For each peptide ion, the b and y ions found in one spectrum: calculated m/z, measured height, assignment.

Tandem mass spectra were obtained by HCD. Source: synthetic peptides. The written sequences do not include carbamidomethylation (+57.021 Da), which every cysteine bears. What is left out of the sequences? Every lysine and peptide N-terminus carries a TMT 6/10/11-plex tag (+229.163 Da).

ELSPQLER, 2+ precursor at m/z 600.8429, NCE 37
1026.567;27%(b7) 897.524;18%(b6) 842.473;44%(y7) 784.440;70%(b5) 729.389;23%(y6)
656.382;2%(b4) 642.357;24%(y5) 559.329;100%(b3) 545.304;1%(y4) 472.297;32%(b2)
417.246;5%(y3) 359.213;50%(b1) 304.162;7%(y2) 175.119;96%(y1)

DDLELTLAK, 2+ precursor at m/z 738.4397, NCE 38
1131.682;10%(y8) 1100.604;16%(b8) 1029.567;16%(b7) 1016.655;19%(y7) 916.482;29%(b6)
903.571;12%(y6) 815.435;42%(b5) 774.529;22%(y5) 702.351;76%(b4) 661.445;36%(y4)
573.308;23%(b3) 560.397;34%(y3) 460.224;99%(b2) 447.313;54%(y2) 376.276;100%(y1)
345.197;42%(b1)

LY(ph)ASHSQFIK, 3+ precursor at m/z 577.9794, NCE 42
881.412;2%(b5) 851.519;16%(y5) 764.487;13%(y4) 744.353;36%(b4) 657.321;33%(b3)
636.428;50%(y3) 622.289;2%(b8^2) 586.284;25%(b2) 548.755;9%(b7^2) 494.793;2%(y6^2)
489.360;59%(y2) 484.726;27%(b6^2) 441.210;22%(b5^2) 376.276;100%(y1) 343.254;19%(b1)

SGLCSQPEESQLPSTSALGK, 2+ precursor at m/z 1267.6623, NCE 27
1800.954;2%(y15) 1672.896;15%(y14) 1545.742;29%(b12) 1446.800;6%(y12) 1432.658;10%(b11)
1317.758;16%(y11) 1304.599;7%(b10) 1230.725;6%(y10) 1217.567;18%(b9) 1109.565;1%(y19^2)
1102.667;18%(y9) 1088.524;8%(b8) 989.583;100%(y8) 959.482;1%(b7) 892.530;4%(y7)
862.429;75%(b6) 836.951;3%(y14^2) 805.498;6%(y6) 734.370;10%(b5) 704.450;12%(y5)
647.338;13%(b4) 617.418;11%(y4) 546.381;15%(y3) 487.308;11%(b3) 433.297;30%(y2)
376.276;13%(y1) 374.224;2%(b2)

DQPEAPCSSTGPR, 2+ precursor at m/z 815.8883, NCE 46
1286.579;5%(y12) 1158.521;9%(y11) 1114.504;2%(b8) 1061.468;3%(y10) 932.425;13%(y9)
861.388;13%(y8) 770.388;21%(b5) 764.336;3%(y7) 699.351;31%(b4) 604.305;5%(y6)
570.308;6%(b3) 517.273;6%(y5) 473.256;41%(b2) 430.241;7%(y4) 345.197;100%(b1)
329.193;12%(y3) 272.172;8%(y2) 175.119;10%(y1)

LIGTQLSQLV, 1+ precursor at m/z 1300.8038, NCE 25
1183.725;100%(b9) 1070.641;63%(b8) 958.557;14%(y9) 942.582;40%(b7) 855.550;64%(b6)
845.473;3%(y8) 742.466;41%(b5) 614.407;20%(b4) 513.360;6%(b3) 456.338;35%(b2)
343.254;14%(b1)

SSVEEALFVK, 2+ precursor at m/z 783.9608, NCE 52
945.509;2%(b7) 832.425;19%(b6) 761.388;65%(b5) 632.345;71%(b4) 622.413;5%(y3)
503.303;44%(b3) 404.234;100%(b2) 376.276;23%(y1) 317.202;70%(b1)

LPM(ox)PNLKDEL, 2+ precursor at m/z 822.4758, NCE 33
1301.697;25%(y9) 1204.645;1%(y8) 1057.609;27%(y7) 960.556;1%(y6) 846.513;3%(y5)
756.928;6%(b9^2) 733.429;8%(y4) 692.407;15%(b8^2) 651.352;19%(y9^2) 634.894;4%(b7^2)
587.342;5%(b3) 529.308;8%(y7^2) 440.307;3%(b2) 343.254;100%(b1)

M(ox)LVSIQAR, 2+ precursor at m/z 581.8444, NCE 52
786.483;12%(y7) 676.390;5%(b4) 673.399;13%(y6) 589.358;5%(b3) 574.331;18%(y5)
490.290;9%(b2) 487.299;16%(y4) 377.206;15%(b1) 374.215;10%(y3) 246.156;19%(y2)
175.119;100%(y1)

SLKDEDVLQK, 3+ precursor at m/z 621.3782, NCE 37
1358.793;2%(b8) 1245.709;3%(b7) 1146.641;9%(b6) 1075.583;4%(y7) 1031.614;1%(b5)
960.556;10%(y6) 902.571;3%(b4) 831.514;7%(y5) 773.466;5%(y9^2) 743.930;9%(b9^2)
716.924;4%(y8^2) 716.487;24%(y4) 679.900;14%(b8^2) 623.358;20%(b7^2) 617.418;19%(y3)
573.824;100%(b6^2) 516.310;9%(b5^2) 504.334;23%(y2) 451.789;40%(b4^2) 430.286;5%(b2)
394.276;4%(b3^2) 376.276;22%(y1) 317.202;8%(b1)

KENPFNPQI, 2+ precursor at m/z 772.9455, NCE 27
1188.678;58%(b6) 1074.635;13%(b5) 830.514;12%(b3) 829.420;2%(y7) 715.377;8%(y6)
707.398;66%(b8^2) 643.369;13%(b7^2) 594.843;100%(b6^2) 587.428;2%(b1) 537.821;12%(b5^2)
471.256;11%(y4) 464.287;2%(b4^2) 357.213;77%(y3) 260.160;3%(y2)

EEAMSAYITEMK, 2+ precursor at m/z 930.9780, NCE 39
1502.743;6%(y11) 1485.680;5%(b11) 1373.701;12%(y10) 1354.640;15%(b10) 1302.663;13%(y9)
1225.597;13%(b9) 1171.623;27%(y8) 1124.550;29%(b8) 1084.591;17%(y7) 1013.554;28%(y6)
1011.465;86%(b7) 850.491;34%(y5) 848.402;87%(b6) 777.365;77%(b5) 737.406;74%(y4)
690.333;68%(b4) 636.359;32%(y3) 559.292;94%(b3) 507.316;83%(y2) 488.255;100%(b2)
376.276;77%(y1) 359.213;66%(b1)